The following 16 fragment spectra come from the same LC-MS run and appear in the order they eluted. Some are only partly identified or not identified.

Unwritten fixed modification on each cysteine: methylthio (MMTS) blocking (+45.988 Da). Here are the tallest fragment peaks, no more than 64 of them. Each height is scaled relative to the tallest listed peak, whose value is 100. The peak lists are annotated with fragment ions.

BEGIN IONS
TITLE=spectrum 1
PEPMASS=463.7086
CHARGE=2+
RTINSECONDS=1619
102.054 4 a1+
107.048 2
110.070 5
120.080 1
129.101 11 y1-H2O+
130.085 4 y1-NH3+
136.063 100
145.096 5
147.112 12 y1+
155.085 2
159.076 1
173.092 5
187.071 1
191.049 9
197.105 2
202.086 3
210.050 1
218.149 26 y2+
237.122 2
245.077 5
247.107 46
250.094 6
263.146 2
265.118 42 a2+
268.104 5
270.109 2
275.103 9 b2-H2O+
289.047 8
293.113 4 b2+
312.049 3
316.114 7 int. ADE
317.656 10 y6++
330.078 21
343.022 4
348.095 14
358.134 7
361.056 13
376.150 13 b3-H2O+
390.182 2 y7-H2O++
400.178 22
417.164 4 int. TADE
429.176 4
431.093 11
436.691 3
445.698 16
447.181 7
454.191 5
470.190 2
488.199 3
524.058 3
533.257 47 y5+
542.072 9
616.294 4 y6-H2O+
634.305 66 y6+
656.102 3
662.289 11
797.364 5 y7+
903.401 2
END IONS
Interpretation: EYTADEAK (confidence 85%); else anything else (confidence 15%)
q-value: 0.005
Source protein: C-type lectin domain-containing protein (HPBE_LOCUS14505, A0A3P7ZD72)
Protein's organism: Heligmosomoides polygyrus

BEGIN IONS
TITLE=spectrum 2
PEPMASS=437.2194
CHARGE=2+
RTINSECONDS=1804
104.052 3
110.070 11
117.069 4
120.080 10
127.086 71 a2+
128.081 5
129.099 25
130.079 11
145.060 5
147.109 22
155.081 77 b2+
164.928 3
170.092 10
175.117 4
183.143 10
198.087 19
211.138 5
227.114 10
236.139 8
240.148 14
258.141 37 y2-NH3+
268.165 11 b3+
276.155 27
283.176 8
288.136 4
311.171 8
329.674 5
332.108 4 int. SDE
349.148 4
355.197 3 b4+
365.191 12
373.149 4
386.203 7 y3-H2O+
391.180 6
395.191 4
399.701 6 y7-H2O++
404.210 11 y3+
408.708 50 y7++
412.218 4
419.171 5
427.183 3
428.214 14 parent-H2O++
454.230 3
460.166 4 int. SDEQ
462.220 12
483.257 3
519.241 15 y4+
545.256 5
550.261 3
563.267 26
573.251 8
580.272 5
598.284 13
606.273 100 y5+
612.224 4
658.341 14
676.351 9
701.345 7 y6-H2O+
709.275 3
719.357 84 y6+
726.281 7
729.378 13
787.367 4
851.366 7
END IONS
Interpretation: GPLSDEQK (confidence 85%); else anything else (confidence 15%)
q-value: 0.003

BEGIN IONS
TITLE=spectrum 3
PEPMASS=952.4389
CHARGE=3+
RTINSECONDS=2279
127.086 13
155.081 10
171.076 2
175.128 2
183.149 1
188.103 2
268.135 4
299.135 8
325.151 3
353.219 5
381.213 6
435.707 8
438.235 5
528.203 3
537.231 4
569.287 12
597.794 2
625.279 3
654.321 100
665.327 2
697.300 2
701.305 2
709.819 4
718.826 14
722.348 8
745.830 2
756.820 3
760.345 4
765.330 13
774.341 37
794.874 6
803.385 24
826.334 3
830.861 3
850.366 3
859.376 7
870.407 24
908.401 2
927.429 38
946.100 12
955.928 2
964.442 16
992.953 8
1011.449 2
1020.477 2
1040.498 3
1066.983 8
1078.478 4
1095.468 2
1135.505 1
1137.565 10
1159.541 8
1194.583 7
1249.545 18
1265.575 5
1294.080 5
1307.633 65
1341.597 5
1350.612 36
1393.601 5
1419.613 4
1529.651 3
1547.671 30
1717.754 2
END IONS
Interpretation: not identified

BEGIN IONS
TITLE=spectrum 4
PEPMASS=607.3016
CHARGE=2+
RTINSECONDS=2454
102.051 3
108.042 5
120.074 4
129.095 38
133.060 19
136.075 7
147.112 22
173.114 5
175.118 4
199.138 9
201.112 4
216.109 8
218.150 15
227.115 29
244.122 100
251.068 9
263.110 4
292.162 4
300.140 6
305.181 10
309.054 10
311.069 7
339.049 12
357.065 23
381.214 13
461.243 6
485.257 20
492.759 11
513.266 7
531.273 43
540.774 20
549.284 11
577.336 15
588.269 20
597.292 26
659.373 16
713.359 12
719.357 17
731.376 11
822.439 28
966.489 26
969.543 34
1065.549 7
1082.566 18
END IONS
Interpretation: no confident match

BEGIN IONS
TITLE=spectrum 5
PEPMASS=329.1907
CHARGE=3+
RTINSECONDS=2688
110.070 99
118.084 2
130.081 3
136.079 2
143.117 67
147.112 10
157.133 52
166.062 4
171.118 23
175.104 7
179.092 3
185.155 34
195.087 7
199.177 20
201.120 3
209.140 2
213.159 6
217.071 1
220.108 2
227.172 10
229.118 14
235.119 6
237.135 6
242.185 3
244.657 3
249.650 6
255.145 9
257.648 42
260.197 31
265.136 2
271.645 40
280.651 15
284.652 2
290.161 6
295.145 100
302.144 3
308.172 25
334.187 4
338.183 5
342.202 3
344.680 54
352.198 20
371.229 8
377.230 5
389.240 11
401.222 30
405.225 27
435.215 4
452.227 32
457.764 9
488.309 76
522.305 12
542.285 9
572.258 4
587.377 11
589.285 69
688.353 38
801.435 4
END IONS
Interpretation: no peptide assigned

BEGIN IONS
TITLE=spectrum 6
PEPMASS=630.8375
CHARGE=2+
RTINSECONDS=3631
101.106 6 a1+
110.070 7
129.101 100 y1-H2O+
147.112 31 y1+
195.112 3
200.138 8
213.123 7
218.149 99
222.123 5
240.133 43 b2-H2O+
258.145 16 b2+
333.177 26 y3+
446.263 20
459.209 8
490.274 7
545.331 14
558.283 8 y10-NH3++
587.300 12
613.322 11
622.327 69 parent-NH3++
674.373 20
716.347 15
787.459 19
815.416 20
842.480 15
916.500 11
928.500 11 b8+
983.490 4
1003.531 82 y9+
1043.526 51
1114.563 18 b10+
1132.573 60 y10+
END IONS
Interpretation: KEETLVLDGEK (confidence 65%); else KEETLVDLGEK (confidence 5%); else anything else (confidence 30%)
The peaks leave doubt about the order of one residue pair.

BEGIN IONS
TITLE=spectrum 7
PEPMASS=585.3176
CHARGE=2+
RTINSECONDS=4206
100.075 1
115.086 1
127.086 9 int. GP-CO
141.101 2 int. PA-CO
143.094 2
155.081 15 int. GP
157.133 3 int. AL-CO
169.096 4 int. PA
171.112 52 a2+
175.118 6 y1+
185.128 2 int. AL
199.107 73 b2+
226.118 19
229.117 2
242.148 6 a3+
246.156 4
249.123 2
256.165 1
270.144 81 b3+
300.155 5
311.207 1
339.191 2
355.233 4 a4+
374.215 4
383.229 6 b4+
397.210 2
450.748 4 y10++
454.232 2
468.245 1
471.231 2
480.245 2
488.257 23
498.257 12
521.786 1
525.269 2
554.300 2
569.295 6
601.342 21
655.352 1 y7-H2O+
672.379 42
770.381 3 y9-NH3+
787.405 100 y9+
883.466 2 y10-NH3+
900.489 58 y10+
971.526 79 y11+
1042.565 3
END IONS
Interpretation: TPALGGSGGPSLR (confidence 80%); else anything else (confidence 20%)

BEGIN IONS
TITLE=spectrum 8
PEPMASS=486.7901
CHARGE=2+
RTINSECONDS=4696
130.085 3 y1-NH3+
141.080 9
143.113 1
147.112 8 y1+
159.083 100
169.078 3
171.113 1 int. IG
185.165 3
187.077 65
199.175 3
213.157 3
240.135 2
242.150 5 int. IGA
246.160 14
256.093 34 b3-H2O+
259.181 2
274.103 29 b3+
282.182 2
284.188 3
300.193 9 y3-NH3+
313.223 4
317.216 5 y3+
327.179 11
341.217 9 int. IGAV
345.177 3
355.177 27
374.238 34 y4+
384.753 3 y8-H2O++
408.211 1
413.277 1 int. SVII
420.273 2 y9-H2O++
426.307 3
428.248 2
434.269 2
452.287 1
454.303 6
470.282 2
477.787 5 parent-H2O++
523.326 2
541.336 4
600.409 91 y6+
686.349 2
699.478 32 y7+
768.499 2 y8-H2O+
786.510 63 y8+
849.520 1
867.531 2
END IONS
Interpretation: DASVIIGAVK (confidence 95%)
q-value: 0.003

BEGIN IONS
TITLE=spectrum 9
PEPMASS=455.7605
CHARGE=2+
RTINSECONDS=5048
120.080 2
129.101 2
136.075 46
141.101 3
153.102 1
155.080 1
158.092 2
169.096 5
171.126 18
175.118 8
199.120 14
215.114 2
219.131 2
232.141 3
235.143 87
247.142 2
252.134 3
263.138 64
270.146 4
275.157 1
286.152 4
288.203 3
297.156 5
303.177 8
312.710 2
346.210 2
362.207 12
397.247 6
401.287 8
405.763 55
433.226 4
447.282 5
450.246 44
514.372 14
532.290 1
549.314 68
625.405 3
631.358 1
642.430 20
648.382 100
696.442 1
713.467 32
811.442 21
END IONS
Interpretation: none found

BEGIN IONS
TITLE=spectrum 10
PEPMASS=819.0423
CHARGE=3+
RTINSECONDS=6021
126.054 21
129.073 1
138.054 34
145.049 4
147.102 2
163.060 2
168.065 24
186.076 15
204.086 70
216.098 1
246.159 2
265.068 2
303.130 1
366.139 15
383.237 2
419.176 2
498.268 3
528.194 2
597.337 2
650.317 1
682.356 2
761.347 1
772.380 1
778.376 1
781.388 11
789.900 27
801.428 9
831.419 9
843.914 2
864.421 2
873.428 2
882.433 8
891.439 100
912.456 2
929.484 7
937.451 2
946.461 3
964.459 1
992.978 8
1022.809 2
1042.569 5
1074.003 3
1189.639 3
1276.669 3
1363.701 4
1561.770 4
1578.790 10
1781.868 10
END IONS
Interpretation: no peptide assigned

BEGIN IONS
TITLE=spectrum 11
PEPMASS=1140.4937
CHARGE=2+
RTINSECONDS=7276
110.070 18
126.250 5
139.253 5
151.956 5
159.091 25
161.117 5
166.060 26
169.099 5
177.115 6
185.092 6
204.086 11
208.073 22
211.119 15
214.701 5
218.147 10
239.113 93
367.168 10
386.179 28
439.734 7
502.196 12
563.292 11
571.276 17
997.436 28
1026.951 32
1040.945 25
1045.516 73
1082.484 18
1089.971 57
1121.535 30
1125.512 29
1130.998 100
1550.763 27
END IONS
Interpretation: no peptide assigned

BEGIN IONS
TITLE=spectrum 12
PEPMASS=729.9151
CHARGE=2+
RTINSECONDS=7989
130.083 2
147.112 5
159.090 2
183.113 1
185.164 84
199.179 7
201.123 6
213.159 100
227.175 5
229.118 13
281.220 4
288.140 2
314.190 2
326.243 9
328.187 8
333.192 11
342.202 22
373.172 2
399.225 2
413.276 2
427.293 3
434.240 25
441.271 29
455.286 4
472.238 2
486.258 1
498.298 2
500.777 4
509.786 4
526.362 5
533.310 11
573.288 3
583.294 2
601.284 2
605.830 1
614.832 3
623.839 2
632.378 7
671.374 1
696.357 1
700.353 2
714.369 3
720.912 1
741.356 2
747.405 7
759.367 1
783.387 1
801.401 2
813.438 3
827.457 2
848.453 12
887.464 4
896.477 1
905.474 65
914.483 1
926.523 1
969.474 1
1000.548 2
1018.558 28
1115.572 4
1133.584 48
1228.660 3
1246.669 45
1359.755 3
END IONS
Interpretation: none found

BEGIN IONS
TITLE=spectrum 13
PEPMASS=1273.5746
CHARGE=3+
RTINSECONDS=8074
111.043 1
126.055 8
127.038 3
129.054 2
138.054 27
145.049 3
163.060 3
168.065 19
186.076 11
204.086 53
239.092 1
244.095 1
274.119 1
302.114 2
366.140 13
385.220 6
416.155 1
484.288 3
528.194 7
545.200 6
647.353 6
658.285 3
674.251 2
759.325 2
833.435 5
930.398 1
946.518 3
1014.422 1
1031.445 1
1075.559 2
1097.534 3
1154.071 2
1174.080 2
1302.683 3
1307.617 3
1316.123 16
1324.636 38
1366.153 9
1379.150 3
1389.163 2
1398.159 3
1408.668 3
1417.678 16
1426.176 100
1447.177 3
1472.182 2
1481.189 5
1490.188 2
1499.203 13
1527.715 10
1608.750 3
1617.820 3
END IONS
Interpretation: unidentified

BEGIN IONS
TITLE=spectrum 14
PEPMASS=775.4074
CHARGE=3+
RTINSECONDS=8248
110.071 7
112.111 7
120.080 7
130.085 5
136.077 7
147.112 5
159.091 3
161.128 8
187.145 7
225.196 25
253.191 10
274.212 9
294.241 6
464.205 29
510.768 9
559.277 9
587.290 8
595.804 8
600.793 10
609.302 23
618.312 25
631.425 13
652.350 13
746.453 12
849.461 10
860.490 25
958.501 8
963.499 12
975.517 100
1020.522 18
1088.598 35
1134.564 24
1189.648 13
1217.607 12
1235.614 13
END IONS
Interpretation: no confident match

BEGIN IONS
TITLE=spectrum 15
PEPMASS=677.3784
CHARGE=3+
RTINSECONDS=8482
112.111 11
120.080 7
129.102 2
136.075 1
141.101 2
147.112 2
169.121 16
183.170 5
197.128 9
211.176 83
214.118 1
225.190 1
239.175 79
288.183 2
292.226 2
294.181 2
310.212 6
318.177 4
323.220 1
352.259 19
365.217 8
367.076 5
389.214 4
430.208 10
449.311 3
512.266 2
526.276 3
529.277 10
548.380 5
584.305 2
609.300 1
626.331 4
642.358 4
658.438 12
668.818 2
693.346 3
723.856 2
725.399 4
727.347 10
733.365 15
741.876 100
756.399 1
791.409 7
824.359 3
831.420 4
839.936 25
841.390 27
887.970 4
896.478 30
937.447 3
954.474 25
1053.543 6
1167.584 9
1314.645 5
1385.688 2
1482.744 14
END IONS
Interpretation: none found

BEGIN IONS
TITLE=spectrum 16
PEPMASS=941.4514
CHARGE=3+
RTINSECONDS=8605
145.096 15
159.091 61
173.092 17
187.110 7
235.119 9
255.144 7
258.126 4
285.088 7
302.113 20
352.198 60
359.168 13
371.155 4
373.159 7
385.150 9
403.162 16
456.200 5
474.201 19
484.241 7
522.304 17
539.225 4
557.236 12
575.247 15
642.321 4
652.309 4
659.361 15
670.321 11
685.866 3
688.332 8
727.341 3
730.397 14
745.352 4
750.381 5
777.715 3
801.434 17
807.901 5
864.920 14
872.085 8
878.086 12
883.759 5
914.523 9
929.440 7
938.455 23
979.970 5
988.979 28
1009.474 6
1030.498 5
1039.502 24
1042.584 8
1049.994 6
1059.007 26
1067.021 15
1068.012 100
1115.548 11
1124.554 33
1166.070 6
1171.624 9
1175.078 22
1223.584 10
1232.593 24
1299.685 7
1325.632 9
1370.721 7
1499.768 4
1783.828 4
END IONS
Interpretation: no peptide assigned

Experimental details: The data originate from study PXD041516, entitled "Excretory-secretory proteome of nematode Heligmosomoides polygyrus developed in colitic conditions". Sample origin: Heligmosomoides polygyrus bakeri. The study compares the excretory-secretory proteins of Heligmosomoides polygyrus bakeri fourth-stage larvae, males and females, that developed in mice with dextran sulphate sodium-induced colitis or in untreated control mice. Larvae were collected six days after infection, cultured by sex, and their secreted proteins identified by LC-MS/MS. Cleaved with trypsin. Instrument: LTQ Orbitrap Elite.